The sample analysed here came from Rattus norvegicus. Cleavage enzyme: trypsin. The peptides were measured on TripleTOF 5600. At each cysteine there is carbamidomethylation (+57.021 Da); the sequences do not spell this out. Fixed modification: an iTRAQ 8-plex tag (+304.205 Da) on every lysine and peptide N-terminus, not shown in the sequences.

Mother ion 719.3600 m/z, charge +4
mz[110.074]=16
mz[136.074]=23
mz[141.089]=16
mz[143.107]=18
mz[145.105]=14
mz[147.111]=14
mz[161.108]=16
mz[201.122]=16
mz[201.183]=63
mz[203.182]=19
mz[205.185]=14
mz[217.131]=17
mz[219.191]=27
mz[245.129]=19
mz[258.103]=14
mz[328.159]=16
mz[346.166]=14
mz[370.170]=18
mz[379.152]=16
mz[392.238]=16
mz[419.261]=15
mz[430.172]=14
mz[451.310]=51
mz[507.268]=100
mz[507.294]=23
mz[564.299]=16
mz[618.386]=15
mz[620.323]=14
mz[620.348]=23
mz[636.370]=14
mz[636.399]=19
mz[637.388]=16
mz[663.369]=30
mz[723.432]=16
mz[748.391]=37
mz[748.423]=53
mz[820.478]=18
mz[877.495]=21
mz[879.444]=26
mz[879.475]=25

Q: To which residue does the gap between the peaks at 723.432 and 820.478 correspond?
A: Subtraction gives 97.046, which matches the residue mass of proline (P) (97.053).

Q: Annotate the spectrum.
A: 136.074 is Y immonium | 370.170 is internal-PSGQ | 392.238 is b1 | 451.310 is y1 | 507.268 is b2 | 618.386 is y3-H2O | 620.348 is b3 | 636.399 is y3 | 723.432 is y4 | 748.423 is b4 | 820.478 is y5 | 877.495 is y6 | 879.444 is b5

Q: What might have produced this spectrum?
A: SDIQMPFTCSVTYYGPSGQK
How sure: 0.99
Other candidates: nothing close

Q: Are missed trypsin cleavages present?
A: It has none.

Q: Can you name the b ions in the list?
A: b1, b2, b3, b4 and b5.